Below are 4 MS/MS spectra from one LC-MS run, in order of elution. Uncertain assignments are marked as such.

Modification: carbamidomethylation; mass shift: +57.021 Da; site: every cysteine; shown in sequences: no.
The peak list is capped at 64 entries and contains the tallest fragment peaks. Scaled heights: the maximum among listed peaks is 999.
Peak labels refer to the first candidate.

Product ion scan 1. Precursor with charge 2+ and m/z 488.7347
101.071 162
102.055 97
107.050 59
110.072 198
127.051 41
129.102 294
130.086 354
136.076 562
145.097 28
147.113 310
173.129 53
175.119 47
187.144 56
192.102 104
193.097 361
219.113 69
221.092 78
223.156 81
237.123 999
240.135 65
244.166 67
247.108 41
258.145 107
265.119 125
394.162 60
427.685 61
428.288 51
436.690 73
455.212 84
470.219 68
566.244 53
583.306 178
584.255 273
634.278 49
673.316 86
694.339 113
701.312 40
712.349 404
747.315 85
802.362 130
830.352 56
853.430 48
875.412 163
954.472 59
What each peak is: {"y1 +K": 147.113, "y5": 583.306, "y6 +E": 712.349, "y7 +Y": 875.412, "b2 +TY": 265.119, "b3 +E": 394.162, "b5 +AT": 566.244, "b7 +LE[Cation:Na]": 830.352, "y1-H2O": 129.102, "y1-NH3": 130.086, "y6-H2O": 694.339, "b2-H2O": 247.108, "a2": 237.123, "a7": 802.362, "immonium E": 102.055, "immonium Y": 136.076}
Suggested sequence: TYEATLEK + a sodium ion in place of a proton (+21.982 Da) (site open), probable

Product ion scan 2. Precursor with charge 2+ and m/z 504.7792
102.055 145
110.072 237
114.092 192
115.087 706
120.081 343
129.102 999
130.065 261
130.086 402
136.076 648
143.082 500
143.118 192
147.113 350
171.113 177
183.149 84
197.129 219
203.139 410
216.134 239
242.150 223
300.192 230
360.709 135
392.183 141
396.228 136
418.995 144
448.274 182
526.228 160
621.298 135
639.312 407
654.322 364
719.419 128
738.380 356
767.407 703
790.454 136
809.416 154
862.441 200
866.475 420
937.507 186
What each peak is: {"y1 +K": 147.113, "y5": 654.322, "y6 +L": 767.407, "y7 +V": 866.475, "y8 +A": 937.507, "b2 +AA": 143.082, "b3 +V": 242.150, "b8": 862.441, "y1-H2O": 129.102, "y1-NH3": 130.086, "a2": 115.087}
Suggested sequence: AAVLALWDK and a sodium ion in place of a proton (+21.982 Da), position not fixed by the fragments, probable

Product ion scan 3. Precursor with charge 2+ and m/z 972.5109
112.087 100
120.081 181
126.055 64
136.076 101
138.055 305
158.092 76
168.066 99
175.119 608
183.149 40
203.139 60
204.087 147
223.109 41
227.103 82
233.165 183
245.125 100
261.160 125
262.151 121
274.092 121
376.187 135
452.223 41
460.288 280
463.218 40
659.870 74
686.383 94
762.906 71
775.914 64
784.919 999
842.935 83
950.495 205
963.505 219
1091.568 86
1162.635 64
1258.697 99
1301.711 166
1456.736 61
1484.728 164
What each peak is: {"y1 +R": 175.119, "y2 +S": 262.151, "y4 +VV": 460.288, "y12++": 659.870, "y14++ +SY": 784.919, "b2 +LF": 261.160, "b3 +D": 376.187, "b4 +S": 463.218, "b13": 1484.728, "y1-NH3": 158.092, "y2-NH3": 245.125, "y10-NH3": 1091.568, "y12-NH3": 1301.711, "y14-H2O++": 775.914, "a2": 233.165, "a13": 1456.736, "precursor-H2O++": 963.505, "immonium R-NH3": 112.087, "immonium F": 120.081, "immonium Y": 136.076}
Suggested sequence: LFDSYPITVTVPEVVSR + a sodium ion in place of a proton (+21.982 Da) (site open), possible

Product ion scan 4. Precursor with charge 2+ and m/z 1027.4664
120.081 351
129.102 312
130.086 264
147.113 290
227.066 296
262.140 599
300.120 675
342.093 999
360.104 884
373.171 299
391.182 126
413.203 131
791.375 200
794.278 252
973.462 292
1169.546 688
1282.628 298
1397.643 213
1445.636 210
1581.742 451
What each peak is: {"y1 +K": 147.113, "y2 +D": 262.140, "y3 +E": 391.182, "y11": 1169.546, "y12 +L": 1282.628, "y13 +D": 1397.643, "y15 +PS": 1581.742, "y15++": 791.375, "b3 +EDD": 360.104, "b14": 1445.636, "y1-H2O": 129.102, "y1-NH3": 130.086, "y3-H2O": 373.171, "b2-H2O": 227.066, "b3-H2O": 342.093, "PSD internal": 300.120, "DLPS internal": 413.203, "immonium F": 120.081}
Suggested sequence: EDDLPSDLPALAADFAEDK + a sodium ion in place of a proton (+21.982 Da) (site open), probable

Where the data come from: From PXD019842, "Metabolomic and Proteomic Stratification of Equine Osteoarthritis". Taxon: Equus caballus. Proteins were digested with trypsin. The experiment used Q Exactive as its mass spectrometer.